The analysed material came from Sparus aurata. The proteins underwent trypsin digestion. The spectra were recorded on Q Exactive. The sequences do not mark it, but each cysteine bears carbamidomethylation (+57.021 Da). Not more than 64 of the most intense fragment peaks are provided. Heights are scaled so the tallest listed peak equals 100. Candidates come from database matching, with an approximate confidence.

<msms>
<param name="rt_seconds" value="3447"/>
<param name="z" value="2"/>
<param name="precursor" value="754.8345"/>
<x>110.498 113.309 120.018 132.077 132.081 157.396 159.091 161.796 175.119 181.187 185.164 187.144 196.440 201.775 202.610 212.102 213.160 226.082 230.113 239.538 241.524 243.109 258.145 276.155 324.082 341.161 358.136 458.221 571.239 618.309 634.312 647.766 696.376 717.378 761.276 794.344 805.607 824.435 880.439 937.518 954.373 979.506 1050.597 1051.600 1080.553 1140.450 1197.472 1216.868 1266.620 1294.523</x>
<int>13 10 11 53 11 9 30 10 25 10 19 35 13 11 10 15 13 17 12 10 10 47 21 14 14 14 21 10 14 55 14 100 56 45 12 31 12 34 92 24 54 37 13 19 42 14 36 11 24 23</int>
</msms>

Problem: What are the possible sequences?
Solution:
  TLPGWCCSTEAAR (prob. 99%)

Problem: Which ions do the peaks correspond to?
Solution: [(175.12, "y_1"), (634.31, "y_6"), (794.34, "y_7"), (954.37, "y_8"), (1140.45, "y_9"), (1197.47, "y_10"), (1294.52, "y_11"), (647.77, "y_11++"), (187.14, "a_2"), (341.16, "int PGW"), (159.09, "imm. W")]
Likely interfering peptide: NQDATVYVGGLDEK, 2+, precursor 754.86. Ions: b_2 243.11, y_2 276.16, b_3 358.14, y_6 618.31, y_7 717.38, y_8 880.44, y_9 979.51, y_10 1080.55, y_12 1266.62